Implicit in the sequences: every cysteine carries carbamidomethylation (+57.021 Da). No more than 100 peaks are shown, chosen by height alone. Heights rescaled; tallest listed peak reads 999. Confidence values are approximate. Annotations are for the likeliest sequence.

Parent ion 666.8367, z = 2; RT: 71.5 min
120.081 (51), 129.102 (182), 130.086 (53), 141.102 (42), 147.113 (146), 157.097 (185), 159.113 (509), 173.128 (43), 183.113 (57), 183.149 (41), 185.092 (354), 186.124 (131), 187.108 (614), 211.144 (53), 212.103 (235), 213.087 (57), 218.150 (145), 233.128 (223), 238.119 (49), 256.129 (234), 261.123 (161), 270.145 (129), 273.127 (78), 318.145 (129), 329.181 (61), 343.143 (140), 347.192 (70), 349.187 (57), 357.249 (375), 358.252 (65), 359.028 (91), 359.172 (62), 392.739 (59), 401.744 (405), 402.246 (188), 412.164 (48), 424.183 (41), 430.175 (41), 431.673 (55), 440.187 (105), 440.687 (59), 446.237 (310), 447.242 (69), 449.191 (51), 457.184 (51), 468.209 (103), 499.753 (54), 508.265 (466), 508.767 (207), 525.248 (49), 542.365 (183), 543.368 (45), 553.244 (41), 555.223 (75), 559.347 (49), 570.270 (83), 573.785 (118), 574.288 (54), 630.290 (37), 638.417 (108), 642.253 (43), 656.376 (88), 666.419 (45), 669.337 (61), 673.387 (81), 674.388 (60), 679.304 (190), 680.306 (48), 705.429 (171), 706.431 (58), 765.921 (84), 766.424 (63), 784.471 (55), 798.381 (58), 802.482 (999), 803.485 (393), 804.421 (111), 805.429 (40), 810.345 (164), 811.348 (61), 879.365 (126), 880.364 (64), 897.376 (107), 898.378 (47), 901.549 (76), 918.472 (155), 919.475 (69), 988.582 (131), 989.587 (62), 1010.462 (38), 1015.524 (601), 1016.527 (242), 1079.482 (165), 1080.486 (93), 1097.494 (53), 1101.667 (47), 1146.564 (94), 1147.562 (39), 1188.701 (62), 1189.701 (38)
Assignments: 129.10 -> y1-H2O; 130.09 -> y1-NH3; 147.11 -> y1; 159.11 -> a2; 187.11 -> b2; 218.15 -> y2; 318.15 -> b3; 329.18 -> y3-H2O; 343.14 -> internal-MPN; 347.19 -> y3; 359.17 -> internal-MNL; 457.18 -> internal-PNMN; 499.75 -> y9-NH3++; 508.27 -> y9++; 508.77 -> y9++ isotope; 559.35 -> y5; 570.27 -> internal-PNMNL; 573.79 -> y10++; 574.29 -> y10++ isotope; 669.34 -> internal-PNMNLV; 673.39 -> y6; 674.39 -> y6 isotope; 804.42 -> y7; 805.43 -> y7 isotope; 918.47 -> y8; 919.48 -> y8 isotope; 1015.52 -> y9; 1016.53 -> y9 isotope; 1146.56 -> y10; 1147.56 -> y10 isotope
Candidate: SVMPNMNLVEAK
Match probability: 0.99
Next best: none in contention
Elemental formula: C56H97N15O18S2 | Theoretical neutral mass: 1331.6577 Da | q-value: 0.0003 | Taxon: Phaffia rhodozyma | Stretches of unproven order: S1-V2, L8-V9
Probable second peptide in the scan: SPAPDPNMSLSVPYGKPLK/3 at m/z 666.68, with 185.09 -> b2; 256.13 -> b3; 357.25 -> y3; 468.21 -> b5; 542.37 -> y5; 679.30 -> b7; 705.43 -> y6; 802.48 -> y7; 810.35 -> b8; 897.38 -> b9; 901.55 -> y8; 988.58 -> y9; 1010.46 -> b10; 1097.49 -> b11; 1101.67 -> y10; 1188.70 -> y11

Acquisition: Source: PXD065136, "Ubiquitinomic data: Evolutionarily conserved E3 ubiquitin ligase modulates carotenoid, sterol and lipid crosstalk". Material from Phaffia rhodozyma was analysed. The sample: strain: CBS 6938; material: cells; time: 12 h culture; extract: K-ε-GG ubiquitin remnant peptide enrichment. Proteins were digested with trypsin. Data were collected with HCD fragmentation on Q Exactive HF-X.